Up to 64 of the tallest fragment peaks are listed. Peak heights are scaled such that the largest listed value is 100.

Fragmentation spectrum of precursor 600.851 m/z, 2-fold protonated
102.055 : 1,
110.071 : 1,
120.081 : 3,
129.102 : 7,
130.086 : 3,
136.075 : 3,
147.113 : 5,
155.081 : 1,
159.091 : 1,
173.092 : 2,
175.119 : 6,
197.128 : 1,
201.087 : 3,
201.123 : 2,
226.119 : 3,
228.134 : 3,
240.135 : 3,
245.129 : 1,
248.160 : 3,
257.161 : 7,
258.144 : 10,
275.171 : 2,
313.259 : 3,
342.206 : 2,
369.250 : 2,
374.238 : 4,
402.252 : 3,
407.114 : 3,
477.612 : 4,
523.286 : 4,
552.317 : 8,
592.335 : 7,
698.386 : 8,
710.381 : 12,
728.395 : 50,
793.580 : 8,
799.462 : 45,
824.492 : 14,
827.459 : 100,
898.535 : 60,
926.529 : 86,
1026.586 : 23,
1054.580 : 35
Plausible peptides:
* [Formyl]-IRELTSVVQK, probability 35%
* something else, probability 65%
Neutral mass: 1199.687 Da
Labelled peaks:
102.055 : 1 "imm. E",
110.071 : 1 "?",
120.081 : 3 "?",
129.102 : 7 "y1-18",
130.086 : 3 "y1-17",
136.075 : 3 "?",
147.113 : 5 "y1",
155.081 : 1 "?",
159.091 : 1 "?",
173.092 : 2 "?",
175.119 : 6 "?",
197.128 : 1 "?",
201.087 : 3 "?",
201.123 : 2 "?",
226.119 : 3 "?",
228.134 : 3 "internal VQ",
240.135 : 3 "?",
245.129 : 1 "?",
248.160 : 3 "?",
257.161 : 7 "y2-18",
258.144 : 10 "y2-17",
275.171 : 2 "y2",
313.259 : 3 "?",
342.206 : 2 "?",
369.250 : 2 "?",
374.238 : 4 "y3",
402.252 : 3 "?",
407.114 : 3 "?",
477.612 : 4 "?",
523.286 : 4 "b4-17",
552.317 : 8 "?",
592.335 : 7 "parent-17^2",
698.386 : 8 "?",
710.381 : 12 "b6-18",
728.395 : 50 "b6",
793.580 : 8 "?",
799.462 : 45 "a7",
824.492 : 14 "?",
827.459 : 100 "b7",
898.535 : 60 "a8",
926.529 : 86 "b8",
1026.586 : 23 "a9",
1054.580 : 35 "b9"

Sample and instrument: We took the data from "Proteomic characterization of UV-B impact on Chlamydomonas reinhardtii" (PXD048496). The biological source of the sample is Chlamydomonas reinhardtii. Conditions of this sample: material: cells, membrane-enriched pellet; treatment: UV-B; time: 16 h; medium: High Salt Medium. The digesting enzyme was trypsin. MS used: Q Exactive HF.